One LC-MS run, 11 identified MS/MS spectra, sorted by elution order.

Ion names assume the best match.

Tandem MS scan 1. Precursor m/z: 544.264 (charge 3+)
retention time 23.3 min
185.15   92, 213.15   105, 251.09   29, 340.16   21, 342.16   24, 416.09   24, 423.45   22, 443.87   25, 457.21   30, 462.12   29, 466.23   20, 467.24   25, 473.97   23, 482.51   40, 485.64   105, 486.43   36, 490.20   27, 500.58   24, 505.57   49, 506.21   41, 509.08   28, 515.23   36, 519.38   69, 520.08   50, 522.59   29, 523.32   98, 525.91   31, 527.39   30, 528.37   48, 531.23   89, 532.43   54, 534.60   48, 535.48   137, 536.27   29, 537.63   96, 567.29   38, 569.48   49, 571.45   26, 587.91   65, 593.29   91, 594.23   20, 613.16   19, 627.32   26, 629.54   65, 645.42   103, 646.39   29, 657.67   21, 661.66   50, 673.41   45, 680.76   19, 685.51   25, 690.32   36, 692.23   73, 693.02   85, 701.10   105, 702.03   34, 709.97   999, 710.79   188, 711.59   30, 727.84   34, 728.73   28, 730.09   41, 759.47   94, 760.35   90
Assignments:
490.20: y4
593.29: y5 +C
523.32: y9^2
645.42: y11^2 +DE
709.97: y12^2 +E
759.47: y13^2 +V
213.15: b2 +IV
342.16: b3 +E
457.21: b4 +D
701.10: y12-18^2
185.15: a2
594.23: y5 13C
Plausible peptides:
#1 IVEDEPNKICEADR: 0.90

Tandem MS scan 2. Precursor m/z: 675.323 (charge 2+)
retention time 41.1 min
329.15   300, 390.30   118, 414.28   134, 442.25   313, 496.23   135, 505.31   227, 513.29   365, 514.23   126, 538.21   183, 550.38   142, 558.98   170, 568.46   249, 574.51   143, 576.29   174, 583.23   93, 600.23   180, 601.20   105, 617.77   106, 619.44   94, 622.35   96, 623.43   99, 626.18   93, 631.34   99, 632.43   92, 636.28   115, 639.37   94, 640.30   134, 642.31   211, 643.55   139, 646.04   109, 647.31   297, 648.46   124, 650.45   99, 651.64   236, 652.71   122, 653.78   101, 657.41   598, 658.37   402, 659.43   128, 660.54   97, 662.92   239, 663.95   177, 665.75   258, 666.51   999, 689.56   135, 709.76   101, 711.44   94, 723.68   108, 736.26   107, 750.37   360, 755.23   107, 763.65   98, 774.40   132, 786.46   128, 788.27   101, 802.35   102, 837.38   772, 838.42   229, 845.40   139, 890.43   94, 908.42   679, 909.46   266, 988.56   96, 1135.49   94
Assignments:
390.30: y4
505.31: y5 +D
576.29: y6 +A
647.31: y7 +A
750.37: y8 +C
837.38: y9 +S
908.42: y10 +A
1135.49: y12 +NL
568.46: y12^2
617.77: y13^2 +V
329.15: b3 +DVN
442.25: b4 +L
513.29: b5 +A
600.23: b6 +S
774.40: b8 +CA
845.40: b9 +A
890.43: y10-18
496.23: b5-17
583.23: b6-17
414.28: a4
666.51: parent-18^2
514.23: b5 13C
648.46: y7 13C
838.42: y9 13C
909.46: y10 13C
Plausible peptides:
#1 DVNLASCAADGSVK: 0.90

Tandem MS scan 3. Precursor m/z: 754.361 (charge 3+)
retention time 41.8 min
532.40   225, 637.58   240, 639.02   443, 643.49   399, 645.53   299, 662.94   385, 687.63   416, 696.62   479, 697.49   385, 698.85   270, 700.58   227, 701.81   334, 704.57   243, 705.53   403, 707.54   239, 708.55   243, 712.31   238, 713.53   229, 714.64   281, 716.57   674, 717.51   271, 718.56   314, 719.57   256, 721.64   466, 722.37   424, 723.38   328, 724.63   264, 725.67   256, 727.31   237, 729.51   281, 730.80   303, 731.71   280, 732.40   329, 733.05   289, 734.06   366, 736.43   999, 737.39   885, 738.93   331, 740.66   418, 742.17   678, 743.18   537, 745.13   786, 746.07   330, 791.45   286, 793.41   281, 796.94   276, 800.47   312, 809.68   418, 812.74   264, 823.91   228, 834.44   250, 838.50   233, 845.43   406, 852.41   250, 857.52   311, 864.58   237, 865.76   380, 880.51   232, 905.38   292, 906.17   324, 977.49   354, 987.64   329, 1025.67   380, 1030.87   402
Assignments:
791.45: y6
698.85: y11^2
812.74: y13^2 +VE
1030.87: y17^2
793.41: b14^2
857.52: b15^2 +Q
905.38: y15^2 or b9-17
Plausible peptides:
#1 NSSYGKVEGFWSKDQSQWK: 0.90

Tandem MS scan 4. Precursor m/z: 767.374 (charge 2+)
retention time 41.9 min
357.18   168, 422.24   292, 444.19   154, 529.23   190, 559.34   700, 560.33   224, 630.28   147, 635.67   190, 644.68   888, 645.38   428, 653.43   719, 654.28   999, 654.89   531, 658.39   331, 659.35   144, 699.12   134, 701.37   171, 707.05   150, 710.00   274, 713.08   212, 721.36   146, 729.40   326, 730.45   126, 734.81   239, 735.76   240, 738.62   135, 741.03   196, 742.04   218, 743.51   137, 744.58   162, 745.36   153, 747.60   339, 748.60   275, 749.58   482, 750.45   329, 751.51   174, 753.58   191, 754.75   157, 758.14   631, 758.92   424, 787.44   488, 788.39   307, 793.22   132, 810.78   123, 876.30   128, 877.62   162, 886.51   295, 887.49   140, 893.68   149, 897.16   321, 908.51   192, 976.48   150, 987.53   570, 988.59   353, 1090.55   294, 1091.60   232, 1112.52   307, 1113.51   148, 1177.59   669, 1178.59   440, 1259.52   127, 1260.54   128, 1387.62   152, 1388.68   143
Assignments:
422.24: y3 +FQK
559.34: y4 +H
658.39: y5 +V
787.44: y6 +E
886.51: y7 +V
987.53: y8 +T
1090.55: y9 +C
1177.59: y10 +S
653.43: y11^2 +Q
710.00: y12^2 +I
357.18: b3 +DIQ
444.19: b4 +S
876.30: b8
1112.52: b10 +VH
1259.52: b11 +F
1387.62: b12 +Q
529.23: b5-18
630.28: b6-18
758.14: parent-18^2
560.33: y4 13C
659.35: y5 13C
788.39: y6 13C
887.49: y7 13C
988.59: y8 13C
1091.60: y9 13C
1113.51: b10 13C
1178.59: y10 13C
1388.68: b12 13C
Plausible peptides:
#1 DIQSCTVEVHFQK: 0.90

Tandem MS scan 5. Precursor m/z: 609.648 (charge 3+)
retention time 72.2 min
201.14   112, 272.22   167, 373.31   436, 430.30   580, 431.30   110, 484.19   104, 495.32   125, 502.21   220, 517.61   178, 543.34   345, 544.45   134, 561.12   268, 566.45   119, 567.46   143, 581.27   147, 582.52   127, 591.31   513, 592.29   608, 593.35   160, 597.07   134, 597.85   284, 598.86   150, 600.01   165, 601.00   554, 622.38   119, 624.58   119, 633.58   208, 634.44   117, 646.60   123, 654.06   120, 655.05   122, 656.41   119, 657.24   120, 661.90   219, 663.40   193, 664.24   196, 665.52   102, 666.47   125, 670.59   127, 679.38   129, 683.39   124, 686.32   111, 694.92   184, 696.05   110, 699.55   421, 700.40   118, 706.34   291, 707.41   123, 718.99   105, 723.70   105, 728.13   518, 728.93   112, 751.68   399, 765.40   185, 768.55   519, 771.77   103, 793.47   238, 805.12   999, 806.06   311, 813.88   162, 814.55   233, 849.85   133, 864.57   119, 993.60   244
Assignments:
272.22: y2 +PR
373.31: y3 +T
430.30: y4 +G
543.34: y5 +I
706.34: y6 +Y
793.47: y7 +S
663.40: y13^2
813.88: y16^2 +SDV
201.14: b2 +SI
502.21: b5 +SDV
699.55: b14^2
728.13: b15^2 +G
805.12: y16-18^2
718.99: b15-18^2
431.30: y4 13C
544.45: y5 13C
707.41: y6 13C
Plausible peptides:
#1 SISDVTFGAGVSYIGTPR: 0.90

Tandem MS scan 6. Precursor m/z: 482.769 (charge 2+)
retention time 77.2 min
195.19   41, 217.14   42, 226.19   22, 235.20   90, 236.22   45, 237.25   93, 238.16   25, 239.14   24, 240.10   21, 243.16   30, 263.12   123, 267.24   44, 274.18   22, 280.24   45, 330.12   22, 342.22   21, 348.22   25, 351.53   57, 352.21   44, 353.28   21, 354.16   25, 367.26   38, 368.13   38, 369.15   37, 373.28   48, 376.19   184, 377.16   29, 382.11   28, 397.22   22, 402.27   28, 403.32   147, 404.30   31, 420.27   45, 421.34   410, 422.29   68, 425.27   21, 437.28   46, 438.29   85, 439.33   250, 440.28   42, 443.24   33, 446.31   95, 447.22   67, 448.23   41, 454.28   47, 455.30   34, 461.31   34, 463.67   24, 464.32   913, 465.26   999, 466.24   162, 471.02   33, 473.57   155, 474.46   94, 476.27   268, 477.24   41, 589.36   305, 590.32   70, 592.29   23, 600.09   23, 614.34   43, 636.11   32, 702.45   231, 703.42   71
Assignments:
274.18: y2 +VR
373.28: y3 +V
476.27: y4 +C
589.36: y5 +L
702.45: y6 +I
263.12: b2 +FD
376.19: b3 +I
592.29: b5 +LC
235.20: a2
348.22: a3
377.16: b3 13C
477.24: y4 13C
590.32: y5 13C
703.42: y6 13C
Plausible peptides:
#1 FDILCVVR: 0.90

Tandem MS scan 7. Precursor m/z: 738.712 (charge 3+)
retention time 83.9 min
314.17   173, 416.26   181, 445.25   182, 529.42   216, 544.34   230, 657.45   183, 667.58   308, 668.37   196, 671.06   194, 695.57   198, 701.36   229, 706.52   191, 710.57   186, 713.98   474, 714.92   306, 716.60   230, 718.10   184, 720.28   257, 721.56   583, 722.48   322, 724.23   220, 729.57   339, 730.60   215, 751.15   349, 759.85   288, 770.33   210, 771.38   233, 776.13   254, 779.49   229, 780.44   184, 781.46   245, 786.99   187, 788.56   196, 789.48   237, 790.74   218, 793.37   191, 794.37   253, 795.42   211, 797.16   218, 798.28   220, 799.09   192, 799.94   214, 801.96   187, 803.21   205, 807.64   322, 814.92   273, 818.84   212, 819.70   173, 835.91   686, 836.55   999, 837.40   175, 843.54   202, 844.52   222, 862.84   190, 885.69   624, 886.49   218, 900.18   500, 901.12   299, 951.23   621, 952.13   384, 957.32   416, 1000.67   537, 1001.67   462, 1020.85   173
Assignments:
416.26: y3 +LQR
529.42: y4 +L
657.45: y5 +Q
788.56: y6 +M
751.15: y12^2
807.64: y13^2 +L
835.91: y14^2 +G
885.69: y15^2 +V
951.23: y16^2 +M
1000.67: y17^2 +V
667.58: y17^3
314.17: b3 +DVV
445.25: b4 +M
544.34: b5 +V
771.38: b8 +GLG
713.98: b13^2
779.49: b14^2 +M
843.54: b15^2 +Q
900.18: b16^2 +L
1020.85: b18^2 +LQ
Plausible peptides:
#1 DVVMVGLGDHQFQMQLLQR: 0.99

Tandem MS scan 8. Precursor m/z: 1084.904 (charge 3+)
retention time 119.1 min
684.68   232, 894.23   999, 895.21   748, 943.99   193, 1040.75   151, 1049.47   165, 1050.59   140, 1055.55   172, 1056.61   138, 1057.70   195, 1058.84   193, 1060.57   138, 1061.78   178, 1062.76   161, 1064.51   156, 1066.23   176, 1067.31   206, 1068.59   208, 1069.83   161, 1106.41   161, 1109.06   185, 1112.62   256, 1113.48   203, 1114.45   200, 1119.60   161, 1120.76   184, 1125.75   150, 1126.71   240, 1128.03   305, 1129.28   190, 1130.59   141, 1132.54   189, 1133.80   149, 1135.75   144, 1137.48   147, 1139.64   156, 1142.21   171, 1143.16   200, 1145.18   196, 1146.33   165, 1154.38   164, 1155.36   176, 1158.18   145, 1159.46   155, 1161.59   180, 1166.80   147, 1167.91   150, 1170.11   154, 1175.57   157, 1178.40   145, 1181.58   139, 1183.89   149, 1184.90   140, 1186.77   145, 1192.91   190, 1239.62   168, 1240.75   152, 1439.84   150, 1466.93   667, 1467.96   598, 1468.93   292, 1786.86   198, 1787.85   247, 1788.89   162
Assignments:
1055.55: y9
1112.62: y10 +G
1439.84: y13 +PMV
1786.86: y16 +PFC
894.23: y16^2
1239.62: b13
684.68: b14^2 +K
1466.93: b15 +V
1143.16: b23^2
1056.61: y9 13C
1113.48: y10 13C
1240.75: b13 13C
1467.96: b15 13C
1787.85: y16 13C
Plausible peptides:
#1 TALALAIAQELGSKVPFCPMVGSEVYSTEIK: 0.90

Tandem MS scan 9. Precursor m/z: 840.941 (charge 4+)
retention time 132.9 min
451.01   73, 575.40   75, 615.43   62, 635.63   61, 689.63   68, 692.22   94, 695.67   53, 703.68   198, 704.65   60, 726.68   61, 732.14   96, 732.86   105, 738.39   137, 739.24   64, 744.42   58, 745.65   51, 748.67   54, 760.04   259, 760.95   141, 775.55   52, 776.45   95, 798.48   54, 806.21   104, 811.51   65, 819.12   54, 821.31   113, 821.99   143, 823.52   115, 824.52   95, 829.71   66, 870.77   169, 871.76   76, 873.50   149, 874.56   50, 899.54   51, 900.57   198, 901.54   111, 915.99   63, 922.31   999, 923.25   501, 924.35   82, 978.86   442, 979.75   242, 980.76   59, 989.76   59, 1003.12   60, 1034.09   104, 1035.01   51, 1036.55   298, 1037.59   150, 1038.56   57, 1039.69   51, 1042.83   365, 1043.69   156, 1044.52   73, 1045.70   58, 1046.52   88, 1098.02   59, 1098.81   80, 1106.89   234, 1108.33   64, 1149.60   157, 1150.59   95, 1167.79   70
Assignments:
900.57: y8
692.22: y12^2
806.21: y14^2 +DI
870.77: y15^2 +E
922.31: y16^2 +C
978.86: y17^2 +L
1042.83: y18^2 +Q
1106.89: y19^2 +Q
738.39: y19^3
615.43: b5
744.42: b6 +E
873.50: b7 +E
1036.55: b8 +Y
1149.60: b9 +I
1046.52: b17^2
874.56: b7 13C
901.54: y8 13C
1037.59: b8 13C
1150.59: b9 13C
Plausible peptides:
#1 ILQMEEEYIQQLCEDIIQLKPDVVITEK: 0.90

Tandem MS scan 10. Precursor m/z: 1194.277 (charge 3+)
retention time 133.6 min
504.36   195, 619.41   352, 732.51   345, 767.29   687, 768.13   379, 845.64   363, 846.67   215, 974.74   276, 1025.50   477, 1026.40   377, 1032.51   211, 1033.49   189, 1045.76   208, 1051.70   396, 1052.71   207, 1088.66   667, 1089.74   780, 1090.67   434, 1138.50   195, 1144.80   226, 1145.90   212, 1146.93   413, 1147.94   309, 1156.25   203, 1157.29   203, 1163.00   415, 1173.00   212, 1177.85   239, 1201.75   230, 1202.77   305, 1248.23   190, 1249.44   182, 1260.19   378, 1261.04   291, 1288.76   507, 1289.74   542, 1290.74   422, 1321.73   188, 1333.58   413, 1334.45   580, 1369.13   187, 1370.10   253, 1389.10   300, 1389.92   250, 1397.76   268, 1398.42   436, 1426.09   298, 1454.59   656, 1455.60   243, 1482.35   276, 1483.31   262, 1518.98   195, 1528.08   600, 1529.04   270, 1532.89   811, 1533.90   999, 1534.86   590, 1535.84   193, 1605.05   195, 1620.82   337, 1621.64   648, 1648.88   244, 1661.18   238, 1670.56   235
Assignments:
504.36: y4
619.41: y5 +D
732.51: y6 +L
845.64: y7 +L
974.74: y8 +E
1088.66: y9 +N
1201.75: y10 +L
1288.76: y11 +S
1532.89: y13 +PF
1032.51: y18^2
1089.74: y19^2 +D
1333.58: y23^2
1025.50: b18^2
1369.13: b24^2
846.67: y7 13C
Plausible peptides:
#1 ELVGEFLQFVQLDKEASDPFSLNELLDELSR: 0.90

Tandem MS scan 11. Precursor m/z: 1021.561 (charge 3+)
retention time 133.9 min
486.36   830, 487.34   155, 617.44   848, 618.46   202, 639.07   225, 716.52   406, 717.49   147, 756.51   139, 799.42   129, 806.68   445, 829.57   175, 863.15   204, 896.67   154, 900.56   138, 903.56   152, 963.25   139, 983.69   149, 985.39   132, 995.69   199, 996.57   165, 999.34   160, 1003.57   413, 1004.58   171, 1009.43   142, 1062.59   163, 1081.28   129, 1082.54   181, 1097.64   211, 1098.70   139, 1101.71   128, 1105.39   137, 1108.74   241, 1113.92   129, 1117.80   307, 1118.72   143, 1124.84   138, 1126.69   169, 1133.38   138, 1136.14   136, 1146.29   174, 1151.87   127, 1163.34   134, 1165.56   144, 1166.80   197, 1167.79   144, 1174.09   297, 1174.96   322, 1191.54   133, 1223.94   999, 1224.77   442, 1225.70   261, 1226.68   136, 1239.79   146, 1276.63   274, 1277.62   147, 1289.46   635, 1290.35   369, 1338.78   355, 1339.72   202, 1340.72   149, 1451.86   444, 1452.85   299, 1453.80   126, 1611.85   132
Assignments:
486.36: y4
617.44: y5 +M
716.52: y6 +V
829.57: y7 +L
900.56: y8 +A
1611.85: y14
806.68: y14^2
863.15: y15^2 +L
983.69: y17^2 +QL
799.42: b8
1097.64: b11 +NIA
1338.78: b13 +QL
1451.86: b14 +L
903.56: b17^2 +PQE
1117.80: b21^2
1174.09: b22^2 +L
1223.94: b23^2 +V
1289.46: b24^2 +M
1108.74: b21-18^2
487.34: y4 13C
618.46: y5 13C
717.49: y6 13C
1098.70: b11 13C
1339.72: b13 13C
1452.85: b14 13C
Plausible peptides:
#1 LLAVEACVNIAQLLPQEDLEALVMPTLR: 0.90

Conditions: Taxonomy: Homo sapiens. The study tests whether a commercial polyclonal anti-NCAPH2 antibody (B276) used to probe the condensin II interactome also pulls down SWI/SNF chromatin remodelling complex components. Immunoprecipitations from human HEK-293T nuclear lysates (crosslinked or not) with B276 were analysed by LC-MS/MS and scored against controls for enrichment. The sample: extract: on-bead tryptic digest of immunoprecipitate; method: Orbitrap Fusion Lumos, 50 cm C18 column. Protease for the digest: trypsin. Peptides were fragmented with CID. MS2 resolution: low (0.5 m/z tolerance).